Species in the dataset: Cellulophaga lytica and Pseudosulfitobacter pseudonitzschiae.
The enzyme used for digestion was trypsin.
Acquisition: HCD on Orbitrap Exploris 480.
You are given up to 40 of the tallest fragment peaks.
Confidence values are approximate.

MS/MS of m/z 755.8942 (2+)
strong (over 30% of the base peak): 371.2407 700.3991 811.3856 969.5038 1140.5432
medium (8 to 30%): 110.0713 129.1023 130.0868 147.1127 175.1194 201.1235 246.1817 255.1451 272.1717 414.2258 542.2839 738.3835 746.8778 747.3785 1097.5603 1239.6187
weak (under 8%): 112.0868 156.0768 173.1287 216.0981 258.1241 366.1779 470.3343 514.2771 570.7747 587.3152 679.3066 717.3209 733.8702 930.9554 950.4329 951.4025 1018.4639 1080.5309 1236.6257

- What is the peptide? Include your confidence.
  AWRQPGDITDVPR, probability 0.99

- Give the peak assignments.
  175.1194 (y1), 272.1717 (y2), 371.2407 (y3), 587.3152 (y5), 700.3991 (y6), 969.5038 (y9), 1097.5603 (y10), 258.1241 (b2), 414.2258 (b3), 542.2839 (b4), 811.3856 (b7), 1140.5432 (b10), 570.7747 (b10 2+), 1239.6187 (b11), 255.1451 (y2-NH3), 1080.5309 (y10-NH3), 1236.6257 (y11-NH3), 747.3785 (p-NH3 2+), 112.0868 (imm(R-NH3))